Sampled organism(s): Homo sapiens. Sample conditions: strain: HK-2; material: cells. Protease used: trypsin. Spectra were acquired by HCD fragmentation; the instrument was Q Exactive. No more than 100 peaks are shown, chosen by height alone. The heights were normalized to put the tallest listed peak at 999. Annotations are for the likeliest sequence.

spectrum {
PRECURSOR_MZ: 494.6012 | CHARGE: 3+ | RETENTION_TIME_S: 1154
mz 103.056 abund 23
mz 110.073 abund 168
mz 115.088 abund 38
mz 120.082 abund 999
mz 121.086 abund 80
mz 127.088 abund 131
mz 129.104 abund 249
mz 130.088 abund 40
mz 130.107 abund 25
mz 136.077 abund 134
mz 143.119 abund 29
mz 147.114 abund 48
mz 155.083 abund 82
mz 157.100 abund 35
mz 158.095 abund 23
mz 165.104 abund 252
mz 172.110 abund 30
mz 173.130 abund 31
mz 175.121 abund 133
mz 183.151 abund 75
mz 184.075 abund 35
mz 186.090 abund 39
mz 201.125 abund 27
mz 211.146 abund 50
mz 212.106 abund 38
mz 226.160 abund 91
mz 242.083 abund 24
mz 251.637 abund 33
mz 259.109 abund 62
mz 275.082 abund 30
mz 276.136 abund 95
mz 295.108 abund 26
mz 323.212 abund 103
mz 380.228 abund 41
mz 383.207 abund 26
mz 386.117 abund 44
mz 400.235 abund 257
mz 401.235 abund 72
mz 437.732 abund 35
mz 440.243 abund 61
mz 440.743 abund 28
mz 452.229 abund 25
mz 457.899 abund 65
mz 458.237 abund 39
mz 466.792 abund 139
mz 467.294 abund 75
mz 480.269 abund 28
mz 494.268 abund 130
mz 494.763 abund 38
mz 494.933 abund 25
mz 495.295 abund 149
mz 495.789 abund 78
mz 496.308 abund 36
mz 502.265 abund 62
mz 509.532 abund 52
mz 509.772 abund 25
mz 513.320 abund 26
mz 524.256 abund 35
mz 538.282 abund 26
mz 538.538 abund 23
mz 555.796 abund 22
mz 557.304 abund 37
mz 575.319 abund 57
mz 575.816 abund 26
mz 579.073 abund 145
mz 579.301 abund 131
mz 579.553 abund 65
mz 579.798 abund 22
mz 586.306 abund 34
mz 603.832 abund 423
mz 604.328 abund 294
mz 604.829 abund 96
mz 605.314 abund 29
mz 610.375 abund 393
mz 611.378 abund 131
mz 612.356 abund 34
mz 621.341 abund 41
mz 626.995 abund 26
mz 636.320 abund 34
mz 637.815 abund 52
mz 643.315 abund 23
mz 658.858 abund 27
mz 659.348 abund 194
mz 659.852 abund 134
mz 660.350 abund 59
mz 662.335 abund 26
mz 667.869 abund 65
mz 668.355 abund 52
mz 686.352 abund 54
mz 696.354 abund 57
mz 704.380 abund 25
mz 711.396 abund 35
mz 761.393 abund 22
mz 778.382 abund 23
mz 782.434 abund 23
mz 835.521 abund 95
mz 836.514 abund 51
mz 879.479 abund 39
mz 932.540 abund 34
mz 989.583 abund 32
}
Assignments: 175.121 y_1, 400.235 y_4, 513.320 y_5, 610.375 y_6, 835.521 y_8, 466.792 y_9^2+, 575.319 y_11^2+, 603.832 y_12^2+, 667.869 y_13^2+, 276.136 b_2, 158.095 y_1-17, 383.207 y_4-17, 659.348 y_13-17^2+, 259.109 b_2-17, 127.088 internal-GP-28, 155.083 internal-GP, 183.151 internal-PL-28, 186.090 internal-QG, 211.146 internal-PL, 275.082 internal-GC[Carbamidomethyl]G, 323.212 internal-PPK, 120.082 F immonium, 121.086 F immonium iso1, 401.235 y_4 iso1, 467.294 y_9^2+ iso1, 575.816 y_11^2+ iso1, 604.328 y_12^2+ iso1, 604.829 y_12^2+ iso2, 611.378 y_6 iso1, 659.852 y_13-17^2+ iso1, 660.350 y_13-17^2+ iso2
Leading candidate: FQGC[Carbamidomethyl]GPPKPLPAGR [0.99]
Modifications: carbamidomethylation on C4 | Error: +14.1 ppm | Share of listed intensity explained: 55% | Backbone bonds with an ion: 9 of 13 | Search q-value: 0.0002 | Source protein: Glypican-4 (GPC4, O75487) | Location: 338-351